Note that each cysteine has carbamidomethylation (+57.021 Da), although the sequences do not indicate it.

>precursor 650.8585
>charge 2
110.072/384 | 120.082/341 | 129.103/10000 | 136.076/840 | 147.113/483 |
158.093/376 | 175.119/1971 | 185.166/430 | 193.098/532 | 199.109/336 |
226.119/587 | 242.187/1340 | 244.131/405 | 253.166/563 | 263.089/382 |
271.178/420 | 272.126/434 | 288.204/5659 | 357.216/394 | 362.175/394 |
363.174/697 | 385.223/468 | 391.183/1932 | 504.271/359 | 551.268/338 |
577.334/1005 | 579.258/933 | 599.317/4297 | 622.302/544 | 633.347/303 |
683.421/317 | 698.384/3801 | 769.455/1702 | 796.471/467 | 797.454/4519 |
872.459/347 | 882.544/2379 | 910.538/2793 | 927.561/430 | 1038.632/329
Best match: IRDVDVVLKDE
Match probability: 99%
Not ruled out: none
Modified residues: none
Elemental formula: C56H97N15O20
Precursor error: -0.8 ppm
Intensity explained: 46%
Bonds covered: 7 of 10
Organism: Neurospora crassa
Order not shown by the fragments: I1-D3, V4-D5
Interpreted peaks: {"y2+": 263.089, "y3+": 391.183, "y4+": 504.271, "b3+": 385.223, "b5+": 599.317, "b6+": 698.384, "b7+": 797.454, "b8+": 910.538, "b9+": 1038.632, "b10++": 577.334, "b2-NH3+": 253.166, "a7+": 769.455, "a8+": 882.544, "int LKD": 357.216}

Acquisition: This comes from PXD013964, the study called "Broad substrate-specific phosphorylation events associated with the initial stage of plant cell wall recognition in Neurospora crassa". The sample is from Neurospora crassa. The proteins underwent trypsin digestion. Spectrometer: Q Exactive.